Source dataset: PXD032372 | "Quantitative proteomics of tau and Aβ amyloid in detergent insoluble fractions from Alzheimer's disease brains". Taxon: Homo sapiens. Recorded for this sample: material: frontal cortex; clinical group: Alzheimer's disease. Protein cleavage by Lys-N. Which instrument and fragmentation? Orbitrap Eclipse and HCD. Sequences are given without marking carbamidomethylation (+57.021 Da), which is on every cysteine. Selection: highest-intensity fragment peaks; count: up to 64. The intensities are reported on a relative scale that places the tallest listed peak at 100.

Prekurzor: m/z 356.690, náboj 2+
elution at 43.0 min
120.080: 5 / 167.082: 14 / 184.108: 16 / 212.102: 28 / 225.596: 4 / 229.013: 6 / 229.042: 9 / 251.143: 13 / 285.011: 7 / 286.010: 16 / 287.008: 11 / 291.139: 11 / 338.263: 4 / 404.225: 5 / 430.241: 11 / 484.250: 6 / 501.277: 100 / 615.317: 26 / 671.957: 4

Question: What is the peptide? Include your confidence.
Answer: PNPASRA
Reliability: almost certain, 98%

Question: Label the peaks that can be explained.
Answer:
- 184.11: a2
- 212.10: b2
- 251.14: y5²⁺
- 404.23: y4
- 484.25: y5-NH3
- 501.28: y5
- 615.32: y6

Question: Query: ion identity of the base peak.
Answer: m/z 501.277 is labelled y5, which refers to the last 5 residues (PASRA), charge 1+.

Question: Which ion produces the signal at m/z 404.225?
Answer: It is y4 at m/z 404.225: the last 4 residues (ASRA), charge 1+.

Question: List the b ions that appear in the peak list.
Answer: b2.

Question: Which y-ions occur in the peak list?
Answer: y4, y5 and y6.